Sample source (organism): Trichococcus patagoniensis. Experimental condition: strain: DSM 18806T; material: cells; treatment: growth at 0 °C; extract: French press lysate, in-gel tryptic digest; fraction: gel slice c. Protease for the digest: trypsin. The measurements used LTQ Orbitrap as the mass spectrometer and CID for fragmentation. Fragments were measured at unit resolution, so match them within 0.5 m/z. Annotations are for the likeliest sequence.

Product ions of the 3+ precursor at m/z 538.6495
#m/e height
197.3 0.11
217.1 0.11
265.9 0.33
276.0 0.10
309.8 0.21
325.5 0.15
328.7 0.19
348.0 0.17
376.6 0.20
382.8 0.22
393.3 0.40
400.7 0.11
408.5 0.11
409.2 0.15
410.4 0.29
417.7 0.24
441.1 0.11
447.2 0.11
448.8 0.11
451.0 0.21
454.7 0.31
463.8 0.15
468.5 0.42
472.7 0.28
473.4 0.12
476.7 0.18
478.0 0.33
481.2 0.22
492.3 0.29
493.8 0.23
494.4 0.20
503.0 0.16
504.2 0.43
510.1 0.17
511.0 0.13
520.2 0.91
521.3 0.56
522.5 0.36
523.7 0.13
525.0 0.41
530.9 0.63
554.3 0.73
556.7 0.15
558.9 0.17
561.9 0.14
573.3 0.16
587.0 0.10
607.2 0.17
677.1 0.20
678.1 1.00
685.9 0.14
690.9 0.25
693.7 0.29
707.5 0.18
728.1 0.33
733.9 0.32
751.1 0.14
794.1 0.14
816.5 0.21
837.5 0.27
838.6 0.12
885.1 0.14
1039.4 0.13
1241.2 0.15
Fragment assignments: y3 = 393.3, y3^2+ = 197.3, y4 = 492.3, y5 = 607.2, y8^2+ = 417.7, y10^2+ = 530.9, y14^2+ = 751.1, b5 = 554.3, b8 = 837.5, b9^2+ = 468.5, b10^2+ = 504.2, b11^2+ = 561.9, y8-18 = 816.5, y9-18^2+ = 473.4, b8-18^2+ = 410.4, b8 iso1 = 838.6
Interpretation: LNKVVPEGVADVFVK, 99%
Modified residues: none
Precursor error: +4.8 ppm
Share of listed intensity explained: 30%
Protein match: Cysteine synthase (C8U37_10336, A0A2T5IP97)
Position in protein: 20-34